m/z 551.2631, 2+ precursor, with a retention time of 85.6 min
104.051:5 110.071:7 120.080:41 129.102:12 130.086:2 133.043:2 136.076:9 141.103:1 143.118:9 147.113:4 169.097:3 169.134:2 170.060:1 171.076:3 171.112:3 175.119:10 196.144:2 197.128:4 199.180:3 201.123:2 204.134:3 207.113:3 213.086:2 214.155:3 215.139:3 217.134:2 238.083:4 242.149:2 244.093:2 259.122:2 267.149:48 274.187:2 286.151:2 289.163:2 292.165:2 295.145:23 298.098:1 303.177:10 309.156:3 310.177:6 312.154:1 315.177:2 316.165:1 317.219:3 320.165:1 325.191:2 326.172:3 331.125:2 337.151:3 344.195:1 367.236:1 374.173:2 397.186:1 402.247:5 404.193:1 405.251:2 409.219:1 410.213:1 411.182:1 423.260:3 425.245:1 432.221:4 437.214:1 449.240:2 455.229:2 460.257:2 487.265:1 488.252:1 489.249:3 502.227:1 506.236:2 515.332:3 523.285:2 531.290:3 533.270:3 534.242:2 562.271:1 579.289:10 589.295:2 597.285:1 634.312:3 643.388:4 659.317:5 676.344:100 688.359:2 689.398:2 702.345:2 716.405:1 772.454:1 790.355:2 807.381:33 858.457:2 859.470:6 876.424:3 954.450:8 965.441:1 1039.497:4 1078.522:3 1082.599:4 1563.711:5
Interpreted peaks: y5 (676.344); a2 (267.149); imm(F) (120.080); y6 (807.381); b2 (295.145); y2 (303.177); y1 (175.119); y4 (579.289); y7 (954.450); y5-17 (659.317); imm(M) (104.051); y3 (432.221); int(PFE) (374.173); y6-17 (790.355); y2-17 (286.151); int(PFEQ) (502.227); y6^2 (404.193)
Potential peptides: {"FFMPFEQR": 0.99}
Mass error: +0.3 ppm; Intensity explained: 58%; Source protein: Peptidase S1 domain-containing protein (g.17879, A0A1B6GKC6); Protein positions: 125-132; Measured neutral mass: 1100.512 Da; Stretches of unproven order: none

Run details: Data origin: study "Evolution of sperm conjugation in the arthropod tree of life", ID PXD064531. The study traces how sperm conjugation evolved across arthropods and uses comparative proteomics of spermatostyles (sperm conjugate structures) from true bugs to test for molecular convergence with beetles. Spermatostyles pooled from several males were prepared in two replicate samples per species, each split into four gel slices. Sample conditions: organism: Cuerna striata; material: spermatostyles (pooled from several males); extract: SDS-PAGE gel slice, in-gel tryptic digest; fraction: gel slice 3. Proteins were cut into peptides with trypsin. The experiment used Orbitrap Fusion Lumos as its mass spectrometer.